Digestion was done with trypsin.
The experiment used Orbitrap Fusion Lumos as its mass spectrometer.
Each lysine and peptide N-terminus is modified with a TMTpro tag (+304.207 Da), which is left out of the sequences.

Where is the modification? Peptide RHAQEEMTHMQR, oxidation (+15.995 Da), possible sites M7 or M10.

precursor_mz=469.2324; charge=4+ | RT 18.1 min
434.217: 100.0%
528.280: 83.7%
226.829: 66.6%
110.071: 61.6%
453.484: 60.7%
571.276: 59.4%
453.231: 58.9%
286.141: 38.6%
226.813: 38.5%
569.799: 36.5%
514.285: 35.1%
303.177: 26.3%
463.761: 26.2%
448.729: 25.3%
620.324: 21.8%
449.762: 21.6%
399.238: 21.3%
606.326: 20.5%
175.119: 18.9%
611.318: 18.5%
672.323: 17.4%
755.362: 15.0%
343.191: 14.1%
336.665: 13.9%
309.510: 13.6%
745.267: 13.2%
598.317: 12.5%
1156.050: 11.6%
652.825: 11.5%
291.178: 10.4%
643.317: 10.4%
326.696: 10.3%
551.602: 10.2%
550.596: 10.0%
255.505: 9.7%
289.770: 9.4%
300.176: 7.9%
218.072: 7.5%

The ions y4 2+ at 286.141, y3 at 434.217 and y4 at 571.276 fit M7 and not M10. The modified residue is M7: RHAQEEM[+15.9949]THMQR.

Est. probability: 99%
Interpreted peaks:
434.217  y3
528.280  b6 2+
110.071  H immonium
453.484  prec-CH4SO 4+ 13C
571.276  y4
453.231  prec-CH4SO 4+
286.141  y4 2+
303.177  y2
463.761  b5 2+
399.238  b4 2+
175.119  y1
672.323  y5
755.362  y6-CH4SO
336.665  y5 2+
309.510  b5 3+
291.178  b2-NH3 2+
643.317  b8-H2O 2+
326.696  b3-NH3 2+